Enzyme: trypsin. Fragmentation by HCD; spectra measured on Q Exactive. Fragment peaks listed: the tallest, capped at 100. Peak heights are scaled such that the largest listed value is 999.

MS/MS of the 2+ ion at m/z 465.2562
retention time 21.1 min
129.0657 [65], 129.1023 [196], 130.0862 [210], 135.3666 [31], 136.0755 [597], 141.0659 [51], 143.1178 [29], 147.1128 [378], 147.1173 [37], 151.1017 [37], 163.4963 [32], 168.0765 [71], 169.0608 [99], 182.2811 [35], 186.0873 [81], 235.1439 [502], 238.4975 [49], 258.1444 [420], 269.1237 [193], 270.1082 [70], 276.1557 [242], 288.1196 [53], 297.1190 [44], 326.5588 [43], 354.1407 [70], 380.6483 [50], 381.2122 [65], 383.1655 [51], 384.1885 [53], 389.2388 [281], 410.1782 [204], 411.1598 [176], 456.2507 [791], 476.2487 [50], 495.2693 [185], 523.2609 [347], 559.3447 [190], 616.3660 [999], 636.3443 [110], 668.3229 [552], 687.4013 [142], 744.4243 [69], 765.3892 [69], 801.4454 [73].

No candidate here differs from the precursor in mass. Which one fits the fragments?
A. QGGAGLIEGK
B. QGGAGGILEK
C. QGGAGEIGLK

Option B. For the b and y ions, the match counts are 7 for A, 9 for B and 7 for C.

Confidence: 0.99
Assignments:
147.1128,y1 +K
276.1557,y2 +E
389.2388,y3 +L
559.3447,y5 +GI
616.3660,y6 +G
687.4013,y7 +A
744.4243,y8 +G
801.4454,y9 +G
186.0873,b2 +QG
129.1023,y1-H2O
130.0862,y1-NH3
258.1444,y2-H2O
168.0765,b2-H2O
169.0608,b2-NH3
297.1190,b4-NH3
354.1407,b5-NH3
410.1782,b6-H2O
411.1598,b6-NH3
523.2609,b7-H2O
636.3443,b8-H2O
765.3892,b9-H2O
456.2507,precursor-H2O 2+
129.0657,int GA